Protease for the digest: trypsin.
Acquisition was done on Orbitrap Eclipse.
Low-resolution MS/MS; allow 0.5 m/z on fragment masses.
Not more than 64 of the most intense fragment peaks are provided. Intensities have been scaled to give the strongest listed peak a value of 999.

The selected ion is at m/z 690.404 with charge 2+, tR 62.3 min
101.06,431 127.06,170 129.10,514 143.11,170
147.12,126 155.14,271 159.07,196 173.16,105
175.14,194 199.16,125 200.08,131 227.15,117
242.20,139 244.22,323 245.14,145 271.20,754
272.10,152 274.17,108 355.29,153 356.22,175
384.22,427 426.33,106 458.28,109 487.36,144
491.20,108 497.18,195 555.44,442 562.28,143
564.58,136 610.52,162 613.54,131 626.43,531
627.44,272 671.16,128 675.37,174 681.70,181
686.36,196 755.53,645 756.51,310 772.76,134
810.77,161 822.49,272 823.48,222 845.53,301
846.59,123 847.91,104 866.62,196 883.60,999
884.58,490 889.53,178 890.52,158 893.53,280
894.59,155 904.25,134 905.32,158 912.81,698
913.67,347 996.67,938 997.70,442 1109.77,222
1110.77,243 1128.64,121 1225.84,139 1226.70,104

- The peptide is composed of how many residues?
  13 amino acid residues.

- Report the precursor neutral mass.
  The m/z less the proton mass (1.00728), all multiplied by 2, is 1378.793 Da.

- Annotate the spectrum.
  y1 at 175.14; y2 at 274.17; y4 at 458.28; y5 at 555.44; y6 at 626.43; y7 at 755.53; y8 at 883.60; y9 at 996.67; y10 at 1109.77; b2 at 143.11; b3 at 271.20; b4 at 384.22; a4 at 356.22; p-H2O(2+) at 681.70; y6+i at 627.44; y7+i at 756.51; y8+i at 884.58; y9+i at 997.70

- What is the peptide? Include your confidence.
  AAQILQEAPLAVR 99%

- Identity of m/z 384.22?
  m/z 384.22: b4, the first 4 residues (AAQI), charge 1+.